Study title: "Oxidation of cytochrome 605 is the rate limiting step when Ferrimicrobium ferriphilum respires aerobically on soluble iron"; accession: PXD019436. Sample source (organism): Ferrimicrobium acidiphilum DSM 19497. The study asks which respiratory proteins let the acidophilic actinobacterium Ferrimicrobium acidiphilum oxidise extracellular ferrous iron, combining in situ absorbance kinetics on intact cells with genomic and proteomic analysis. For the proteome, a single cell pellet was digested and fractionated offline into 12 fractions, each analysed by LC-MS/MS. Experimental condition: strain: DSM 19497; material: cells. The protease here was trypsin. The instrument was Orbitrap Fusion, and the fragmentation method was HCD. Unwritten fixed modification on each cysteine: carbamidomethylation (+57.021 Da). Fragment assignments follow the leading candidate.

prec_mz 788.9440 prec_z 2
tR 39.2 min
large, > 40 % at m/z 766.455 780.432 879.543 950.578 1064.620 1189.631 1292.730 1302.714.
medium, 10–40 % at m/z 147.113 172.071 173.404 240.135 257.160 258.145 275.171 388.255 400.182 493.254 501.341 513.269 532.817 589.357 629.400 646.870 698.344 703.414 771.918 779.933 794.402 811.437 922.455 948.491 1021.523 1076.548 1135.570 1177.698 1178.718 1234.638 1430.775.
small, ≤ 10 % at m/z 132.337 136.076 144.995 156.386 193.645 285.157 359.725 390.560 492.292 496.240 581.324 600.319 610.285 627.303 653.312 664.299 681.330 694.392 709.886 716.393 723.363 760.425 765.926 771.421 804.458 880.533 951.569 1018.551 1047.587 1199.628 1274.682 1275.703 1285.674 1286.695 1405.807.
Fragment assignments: y1 +K (147.113); y2 +Q (275.171); y3 +L (388.255); y4 +L (501.341); y5 +Q (629.400); y6 +H (766.455); y7 +L (879.543); y8 +A (950.578); y9 +N (1064.620); y9++ (532.817); y10 +L (1177.698); y10++ (589.357); y11 +D (1292.730); y11++ (646.870); y12 +I (1405.807); y12++ (703.414); y13++ +N (760.425); b2 +GN (172.071); b3 +I (285.157); b4 +D (400.182); b5 +L (513.269); b6 +N (627.303); b7 +A (698.344); b8 +L (811.437); b9 +H (948.491); b10 +Q (1076.548); b11 +L (1189.631); b12 +L (1302.714); b13 +Q (1430.775); y2-NH3 (258.145); y9-NH3 (1047.587); y11-NH3 (1275.703); b5-NH3 (496.240); b6-NH3 (610.285); b7-NH3 (681.330); b8-NH3 (794.402); b12-NH3 (1285.674); a3 (257.160); prec-H2O++ (779.933); prec-NH3++ (780.432); int. LHQL (492.292)
Candidate peptides:
#1 GNIDLNALHQLLQK (prob. 0.99)
PTMs: none | Calculated monoisotopic mass: 1575.8733 Da | Share of listed intensity explained: 78% | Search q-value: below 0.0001 | Stretches of unproven order: none